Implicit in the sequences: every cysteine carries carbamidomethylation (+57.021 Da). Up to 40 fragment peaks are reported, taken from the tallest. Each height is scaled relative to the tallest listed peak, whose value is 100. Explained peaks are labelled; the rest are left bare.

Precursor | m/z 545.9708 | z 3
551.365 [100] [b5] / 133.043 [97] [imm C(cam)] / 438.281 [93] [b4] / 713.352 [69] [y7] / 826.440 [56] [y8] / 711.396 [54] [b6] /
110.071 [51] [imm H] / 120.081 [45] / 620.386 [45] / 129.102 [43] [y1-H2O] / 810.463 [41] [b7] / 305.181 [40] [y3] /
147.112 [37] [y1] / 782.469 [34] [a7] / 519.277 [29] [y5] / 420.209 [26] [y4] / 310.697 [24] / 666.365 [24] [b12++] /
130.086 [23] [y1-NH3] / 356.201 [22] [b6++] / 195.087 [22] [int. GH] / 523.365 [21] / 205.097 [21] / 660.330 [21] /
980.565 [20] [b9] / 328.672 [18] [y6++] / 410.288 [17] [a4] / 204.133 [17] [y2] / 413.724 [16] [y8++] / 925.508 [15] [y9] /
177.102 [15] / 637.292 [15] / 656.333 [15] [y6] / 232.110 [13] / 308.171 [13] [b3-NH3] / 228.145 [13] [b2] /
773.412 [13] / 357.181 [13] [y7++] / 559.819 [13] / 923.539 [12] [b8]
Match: RAPIICVLGHVDTGK
Confidence in the match: secure
Competing matches: n/a
Mods: only the fixed ones
Elemental formula: C71H122N22O20S
Monoisotopic mass: 1634.8926 Da
Precursor error: -1.3 ppm
Explained intensity: 81%
Bond coverage: 12 of 14
Protein: Eukaryotic translation initiation factor 5B (EIF5B, O60841)
Residues: 630-644
Organism: Homo sapiens
Observed mass: 1634.891 Da
Residues the ladder does not order: R1-A2, P3-I4

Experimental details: The biological material was derived from Homo sapiens. Conditions of this sample: run type: fraction series; strain: HCCLM3; material: cells; health: hepatocellular carcinoma; method: Q Exactive, data-dependent LC-MS/MS. Precursors were fragmented using HCD.